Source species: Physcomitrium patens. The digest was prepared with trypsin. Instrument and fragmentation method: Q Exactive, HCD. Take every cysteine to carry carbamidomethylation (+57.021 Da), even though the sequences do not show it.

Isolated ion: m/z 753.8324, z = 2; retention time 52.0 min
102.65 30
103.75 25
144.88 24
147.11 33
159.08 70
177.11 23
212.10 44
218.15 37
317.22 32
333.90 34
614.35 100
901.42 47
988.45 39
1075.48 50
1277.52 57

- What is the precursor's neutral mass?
  Result 1505.650 Da; calc: (m/z − 1.00728) × 2.

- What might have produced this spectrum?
  ASASDSSGDDPAEVAK (secure, 99%)

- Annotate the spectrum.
  147.11 y1, 159.08 b2, 212.10 b3-H2O, 218.15 y2, 317.22 y3, 614.35 y6, 901.42 y9, 988.45 y10, 1075.48 y11

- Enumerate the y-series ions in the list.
  y1, y2, y3, y6, y9, y10 and y11.

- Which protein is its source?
  Sugar phosphate transporter domain-containing protein (LOC112289645, A0A7I4F1A0), residues 214 to 229.